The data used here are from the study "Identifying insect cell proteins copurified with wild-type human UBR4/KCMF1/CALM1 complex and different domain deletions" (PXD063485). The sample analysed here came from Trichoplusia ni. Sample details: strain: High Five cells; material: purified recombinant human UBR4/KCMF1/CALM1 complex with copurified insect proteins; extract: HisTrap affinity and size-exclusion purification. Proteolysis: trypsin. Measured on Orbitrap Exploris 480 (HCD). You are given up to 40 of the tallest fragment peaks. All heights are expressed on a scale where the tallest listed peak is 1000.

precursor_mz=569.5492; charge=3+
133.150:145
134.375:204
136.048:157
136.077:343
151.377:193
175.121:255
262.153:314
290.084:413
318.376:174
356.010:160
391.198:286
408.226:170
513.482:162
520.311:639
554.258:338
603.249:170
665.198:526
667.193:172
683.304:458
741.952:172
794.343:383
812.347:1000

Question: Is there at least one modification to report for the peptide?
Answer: Yes, it bears carbamidomethylation on C1.

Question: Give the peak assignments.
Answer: 136.077 imm. Y, 175.121 y1, 262.153 y2, 290.084 b2, 391.198 y3, 554.258 y4, 665.198 b5, 683.304 y5, 794.343 y6-H2O, 812.347 y6

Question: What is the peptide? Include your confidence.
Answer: C[Carbamidomethyl]EMEDMVEEYESR
Confidence: 0.99

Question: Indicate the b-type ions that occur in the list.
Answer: b2 and b5.

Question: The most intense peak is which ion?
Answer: Ion: y6. m/z: 812.347. Corresponds to the last 6 residues (EEYESR), charge 1+.

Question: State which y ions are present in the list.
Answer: y1, y2, y3, y4, y5 and y6.